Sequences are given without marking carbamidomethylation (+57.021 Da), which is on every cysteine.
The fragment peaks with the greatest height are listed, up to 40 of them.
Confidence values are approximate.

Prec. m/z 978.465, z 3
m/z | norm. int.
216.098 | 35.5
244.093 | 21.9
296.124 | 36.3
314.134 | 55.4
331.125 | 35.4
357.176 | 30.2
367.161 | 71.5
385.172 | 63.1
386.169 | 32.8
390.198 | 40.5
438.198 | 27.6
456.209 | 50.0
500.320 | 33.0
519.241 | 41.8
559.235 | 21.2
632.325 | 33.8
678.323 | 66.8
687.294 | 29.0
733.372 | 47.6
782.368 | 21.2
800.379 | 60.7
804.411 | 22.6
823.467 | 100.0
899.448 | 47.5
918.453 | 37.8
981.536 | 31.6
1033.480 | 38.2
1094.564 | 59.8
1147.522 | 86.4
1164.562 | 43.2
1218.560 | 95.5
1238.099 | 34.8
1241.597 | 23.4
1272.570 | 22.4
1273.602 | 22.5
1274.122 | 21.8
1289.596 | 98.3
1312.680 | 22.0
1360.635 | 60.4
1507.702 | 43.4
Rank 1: SQDLDQIVADAQAAFAAANDNATLENEK 0.99
Mods: none
Molecular formula: C122H193N35O49
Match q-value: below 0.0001
Protein: Phenylalanine--tRNA ligase alpha subunit (pheS, Q0KBY9)
Protein's organism: Cupriavidus necator
Observed mass: 2932.373 Da
Order not fixed by the main ion series: S1-Q2, L4-D5, A9-A14, N26-K28
Explained peaks: y3 390.20, y4 519.24, y5 632.33, y6 733.37, y7 804.41, y8 918.45, y9 1033.48, y10 1147.52, y11 1218.56, y12 1289.60, y13 1360.64, y14 1507.70, b2 216.10, b3 331.13, b5 559.24, b6 687.29, b7 800.38, b8 899.45, y12-NH3 1272.57, b7-H2O 782.37, internal QD 244.09, internal QDL 357.18, internal ADAQ 386.17

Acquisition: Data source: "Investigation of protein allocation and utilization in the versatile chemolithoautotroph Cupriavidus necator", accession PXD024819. The sample analysed here came from Cupriavidus necator H16. Conditions of this sample: strain: H16 (DSM 428); genome: GCA_000009285.2; material: whole cells; setting: chemostat steady state; medium: minimal medium, ammonium limitation (fructose carbon source); dilution rate: 0.20 per hour. Proteins were proteolysed with trypsin. Instrument and fragmentation method: Q Exactive HF, HCD.